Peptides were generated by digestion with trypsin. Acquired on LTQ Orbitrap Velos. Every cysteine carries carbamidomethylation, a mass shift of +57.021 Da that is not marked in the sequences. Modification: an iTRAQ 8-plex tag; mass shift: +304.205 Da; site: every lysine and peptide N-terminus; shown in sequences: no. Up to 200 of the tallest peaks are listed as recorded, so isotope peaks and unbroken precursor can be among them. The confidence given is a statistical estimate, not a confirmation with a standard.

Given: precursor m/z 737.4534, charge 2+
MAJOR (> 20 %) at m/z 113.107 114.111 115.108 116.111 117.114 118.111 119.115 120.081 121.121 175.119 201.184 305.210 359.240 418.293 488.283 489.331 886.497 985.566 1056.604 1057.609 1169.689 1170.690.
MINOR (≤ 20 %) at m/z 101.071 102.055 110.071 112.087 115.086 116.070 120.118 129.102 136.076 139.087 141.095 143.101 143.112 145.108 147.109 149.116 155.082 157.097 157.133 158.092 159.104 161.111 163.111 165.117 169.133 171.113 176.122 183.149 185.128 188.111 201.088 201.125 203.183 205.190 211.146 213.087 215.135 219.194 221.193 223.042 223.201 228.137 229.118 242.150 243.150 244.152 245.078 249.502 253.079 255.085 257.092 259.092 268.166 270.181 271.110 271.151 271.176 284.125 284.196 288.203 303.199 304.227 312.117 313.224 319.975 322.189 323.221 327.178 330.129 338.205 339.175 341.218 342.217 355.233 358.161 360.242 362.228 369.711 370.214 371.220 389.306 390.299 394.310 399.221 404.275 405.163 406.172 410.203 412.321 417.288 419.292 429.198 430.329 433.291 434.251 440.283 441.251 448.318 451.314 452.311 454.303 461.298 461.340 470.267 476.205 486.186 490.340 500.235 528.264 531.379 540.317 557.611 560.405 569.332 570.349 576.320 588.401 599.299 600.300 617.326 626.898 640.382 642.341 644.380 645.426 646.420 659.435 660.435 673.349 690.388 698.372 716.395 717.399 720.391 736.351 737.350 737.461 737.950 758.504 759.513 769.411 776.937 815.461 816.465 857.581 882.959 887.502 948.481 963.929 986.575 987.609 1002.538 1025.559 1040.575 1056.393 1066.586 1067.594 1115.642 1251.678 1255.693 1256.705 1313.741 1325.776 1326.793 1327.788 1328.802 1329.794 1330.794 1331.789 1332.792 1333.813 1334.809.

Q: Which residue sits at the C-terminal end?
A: Arginine (R)

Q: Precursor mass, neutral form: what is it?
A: Evaluating 2 × (m/z − 1.00728) gives 1472.892 Da.

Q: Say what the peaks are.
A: 175.119: y1; 288.203: y2; 359.240: y3; 488.283: y4; 617.326: y5; 716.395: y6; 815.461: y7; 886.497: y8; 985.566: y9; 1056.604: y10; 418.293: b1; 489.331: b2; 588.401: b3; 659.435: b4; 758.504: b5; 857.581: b6; 158.092: y1-NH3; 271.176: y2-NH3; 342.217: y3-NH3; 470.267: y4-H2O; 390.299: a1; 461.340: a2; 560.405: a3; 157.133: internal AL-CO; 171.113: internal AV; 185.128: internal AL; 201.088: internal EA; 201.125: internal VE-CO; 229.118: internal VE; 242.150: internal AVA; 259.092: internal EE; 270.181: internal VAV; 312.117: internal EEA-H2O; 330.129: internal EEA; 341.218: internal AVAV; 358.161: internal VEE; 399.221: internal AVVE; 429.198: internal VEEA; 102.055: imm. E; 112.087: imm. R-NH3; 305.210: cleaved tag; 113.107: tag reporter; 114.111: tag reporter; 115.108: tag reporter; 116.111: tag reporter; 117.114: tag reporter; 118.111: tag reporter; 119.115: tag reporter; 120.118: tag reporter; 121.121: tag reporter; 176.122: y1 13C; 360.242: y3 13C; 660.435: b4 13C; 717.399: y6 13C; 759.513: b5 13C; 816.465: y7 13C; 887.502: y8 13C; 986.575: y9 13C; 1057.609: y10 13C

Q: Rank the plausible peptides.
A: IAVAVVEEALR [near certain]